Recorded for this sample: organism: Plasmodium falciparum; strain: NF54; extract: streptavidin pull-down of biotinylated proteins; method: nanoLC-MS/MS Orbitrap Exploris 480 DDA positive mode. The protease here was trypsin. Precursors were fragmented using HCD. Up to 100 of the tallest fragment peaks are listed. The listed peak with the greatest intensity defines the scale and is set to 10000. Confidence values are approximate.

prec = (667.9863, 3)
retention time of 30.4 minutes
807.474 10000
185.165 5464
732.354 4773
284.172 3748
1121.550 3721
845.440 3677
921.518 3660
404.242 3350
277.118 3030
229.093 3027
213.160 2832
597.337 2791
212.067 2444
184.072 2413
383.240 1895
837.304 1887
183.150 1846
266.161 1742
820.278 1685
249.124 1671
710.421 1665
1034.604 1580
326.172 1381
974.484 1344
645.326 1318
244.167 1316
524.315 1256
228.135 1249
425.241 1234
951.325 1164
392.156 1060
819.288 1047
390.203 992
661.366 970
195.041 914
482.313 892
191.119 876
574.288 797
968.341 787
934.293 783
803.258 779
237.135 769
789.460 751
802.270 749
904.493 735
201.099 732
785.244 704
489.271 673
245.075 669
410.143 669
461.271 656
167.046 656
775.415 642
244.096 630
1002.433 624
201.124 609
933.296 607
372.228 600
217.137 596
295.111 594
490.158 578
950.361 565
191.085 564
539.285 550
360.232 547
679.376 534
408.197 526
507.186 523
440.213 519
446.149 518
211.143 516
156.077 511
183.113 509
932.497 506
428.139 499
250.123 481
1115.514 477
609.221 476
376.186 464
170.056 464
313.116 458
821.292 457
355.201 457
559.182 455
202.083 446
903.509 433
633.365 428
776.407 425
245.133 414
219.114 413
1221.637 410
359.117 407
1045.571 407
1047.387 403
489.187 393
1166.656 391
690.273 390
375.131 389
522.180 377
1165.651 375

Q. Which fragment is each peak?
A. a2 = 201.099, b2-NH3 = 212.067, b2 = 229.093, y2-H2O = 266.161, y2 = 284.172, int. PID = 326.172, b3-NH3 = 375.131, y3 = 383.240, b3 = 392.156, y7 2+ = 404.242, int. PIDV = 425.241, int. NPID = 440.213, y4 = 482.313, b4-NH3 = 490.158, b4 = 507.186, int. NYDE = 522.180, y5 = 597.337, int. PIDVVH = 661.366, y6 = 710.421, y7-H2O = 789.460, y7 = 807.474, b7-H2O = 819.288, b7-NH3 = 820.278, b7 = 837.304, y8-H2O = 903.509, y8-NH3 = 904.493, y8 = 921.518, b8-NH3 = 951.325, b8 = 968.341, y9 = 1034.604, y10 = 1165.651, y10 isotope = 1166.656

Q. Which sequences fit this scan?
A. NNYDENSMLNPIDVVHK [99%]

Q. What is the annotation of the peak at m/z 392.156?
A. mz=392.156; ion=b3; description=the first 3 residues (NNY), charge 1+

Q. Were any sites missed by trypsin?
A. Missed cleavages: none.

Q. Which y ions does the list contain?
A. y2, y3, y4, y5, y6, y7, y8, y9 and y10.

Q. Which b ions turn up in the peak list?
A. b2, b3, b4, b7 and b8.